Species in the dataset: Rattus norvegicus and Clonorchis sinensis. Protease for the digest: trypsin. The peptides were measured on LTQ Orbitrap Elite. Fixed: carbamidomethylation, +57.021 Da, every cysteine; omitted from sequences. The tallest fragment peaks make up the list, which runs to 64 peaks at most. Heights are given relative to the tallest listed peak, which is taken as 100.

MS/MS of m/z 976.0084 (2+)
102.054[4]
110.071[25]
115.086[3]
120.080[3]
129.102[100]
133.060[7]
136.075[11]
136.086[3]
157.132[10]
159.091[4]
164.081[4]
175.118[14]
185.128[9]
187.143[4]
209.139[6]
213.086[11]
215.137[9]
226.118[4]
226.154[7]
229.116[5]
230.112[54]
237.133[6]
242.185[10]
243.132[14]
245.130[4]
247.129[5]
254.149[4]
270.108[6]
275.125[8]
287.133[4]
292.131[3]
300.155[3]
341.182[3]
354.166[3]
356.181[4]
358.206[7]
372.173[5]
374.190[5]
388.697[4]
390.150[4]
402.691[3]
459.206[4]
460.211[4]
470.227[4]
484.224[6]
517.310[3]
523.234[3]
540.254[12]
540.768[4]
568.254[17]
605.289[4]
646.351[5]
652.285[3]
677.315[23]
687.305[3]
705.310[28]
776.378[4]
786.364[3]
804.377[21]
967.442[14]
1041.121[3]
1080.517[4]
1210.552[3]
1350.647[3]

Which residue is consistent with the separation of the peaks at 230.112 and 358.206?
A gap of 128.094 fits lysine (K), residue mass 128.095.

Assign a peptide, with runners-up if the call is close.
ALMDHHVYLEGTLLKPN, 0.99

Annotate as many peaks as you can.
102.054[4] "imm(E)"
110.071[25] "imm(H)"
115.086[3] "n/a"
120.080[3] "n/a"
129.102[100] "n/a"
133.060[7] "y1"
136.075[11] "imm(Y)"
136.086[3] "n/a"
157.132[10] "a2"
159.091[4] "n/a"
164.081[4] "n/a"
175.118[14] "n/a"
185.128[9] "b2"
187.143[4] "internal-TL-CO"
209.139[6] "internal-HV-CO"
213.086[11] "y2-NH3"
215.137[9] "internal-TL"
226.118[4] "n/a"
226.154[7] "internal-KP"
229.116[5] "n/a"
230.112[54] "y2"
237.133[6] "internal-HV"
242.185[10] "internal-LK"
243.132[14] "internal-LE"
245.130[4] "internal-LM"
247.129[5] "internal-HH-CO"
254.149[4] "n/a"
270.108[6] "n/a"
275.125[8] "internal-HH"
287.133[4] "n/a"
292.131[3] "n/a"
300.155[3] "internal-LEG"
341.182[3] "y3-NH3"
354.166[3] "n/a"
356.181[4] "n/a"
358.206[7] "y3"
372.173[5] "n/a"
374.190[5] "internal-HHV"
388.697[4] "n/a"
390.150[4] "internal-DHH"
402.691[3] "n/a"
459.206[4] "n/a"
460.211[4] "n/a"
470.227[4] "n/a"
484.224[6] "b8++"
517.310[3] "n/a"
523.234[3] "n/a"
540.254[12] "a5"
540.768[4] "b9++"
568.254[17] "b5"
605.289[4] "b10++"
646.351[5] "n/a"
652.285[3] "n/a"
677.315[23] "a6"
687.305[3] "b6-H2O"
705.310[28] "b6"
776.378[4] "n/a"
786.364[3] "b7-H2O"
804.377[21] "b7"
967.442[14] "b8"
1041.121[3] "n/a"
1080.517[4] "b9"
1210.552[3] "n/a"
1350.647[3] "n/a"

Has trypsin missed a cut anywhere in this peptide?
It has none.

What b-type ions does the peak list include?
b2, b5, b6, b7, b8, b9 and b10.